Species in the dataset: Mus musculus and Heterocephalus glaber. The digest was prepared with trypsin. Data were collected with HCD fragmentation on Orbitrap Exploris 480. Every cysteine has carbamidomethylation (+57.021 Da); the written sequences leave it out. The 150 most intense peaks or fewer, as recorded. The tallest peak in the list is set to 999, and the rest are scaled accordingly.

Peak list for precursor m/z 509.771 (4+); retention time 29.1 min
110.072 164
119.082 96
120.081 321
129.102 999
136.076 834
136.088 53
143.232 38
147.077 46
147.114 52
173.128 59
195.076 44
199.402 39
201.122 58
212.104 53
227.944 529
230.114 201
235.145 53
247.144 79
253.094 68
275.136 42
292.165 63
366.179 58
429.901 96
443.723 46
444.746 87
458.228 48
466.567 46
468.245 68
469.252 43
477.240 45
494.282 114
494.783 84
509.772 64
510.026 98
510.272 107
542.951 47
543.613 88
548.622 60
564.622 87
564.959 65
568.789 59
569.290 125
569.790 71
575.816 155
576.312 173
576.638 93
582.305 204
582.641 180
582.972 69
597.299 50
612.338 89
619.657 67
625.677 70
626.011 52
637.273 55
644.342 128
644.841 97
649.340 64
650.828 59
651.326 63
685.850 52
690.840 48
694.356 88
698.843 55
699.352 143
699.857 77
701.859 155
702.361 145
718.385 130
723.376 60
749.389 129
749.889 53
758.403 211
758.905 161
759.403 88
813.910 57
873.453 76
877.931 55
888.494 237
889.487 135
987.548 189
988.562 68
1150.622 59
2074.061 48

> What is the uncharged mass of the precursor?
Taking the proton mass 1.00728 off the m/z and then multiplying by 4 gives 2035.055 Da.

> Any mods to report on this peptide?
No, there is none to report.

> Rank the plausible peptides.
YKTQIDHYVGIARDQTK (99%)

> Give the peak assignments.
y1 = 147.114, y6 = 718.385, y8 = 888.494, y8^2 = 444.746, y9 = 987.548, y9^2 = 494.282, y10 = 1150.622, y10^2 = 575.816, y11^2 = 644.342, y11^3 = 429.901, y12^2 = 701.859, y12^3 = 468.245, y13^2 = 758.403, y14^3 = 548.622, y15^3 = 582.305, b2 = 292.165, b6 = 749.389, b7^2 = 443.723, y1-H2O = 129.102, y14-NH3^2 = 813.910, b2-NH3 = 275.136, b11-H2O^2 = 650.828, b11-NH3^2 = 651.326, precursor^4 = 509.772, internal TQ-H2O = 212.104, internal TQ = 230.114, internal DH = 253.094, internal IDH = 366.179, internal TQID = 458.228, imm H = 110.072, imm Y = 136.076, y9^2 13C = 494.783, precursor^4 13C = 510.026, y15^3 13C = 582.641, y15^3 13C2 = 582.972, y11^2 13C = 644.841, y12^2 13C = 702.361, y13^2 13C = 758.905, y13^2 13C2 = 759.403

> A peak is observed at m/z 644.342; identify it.
Assignment for m/z 644.342: y11^2, i.e. the last 11 residues (HYVGIARDQTK), charge 2+.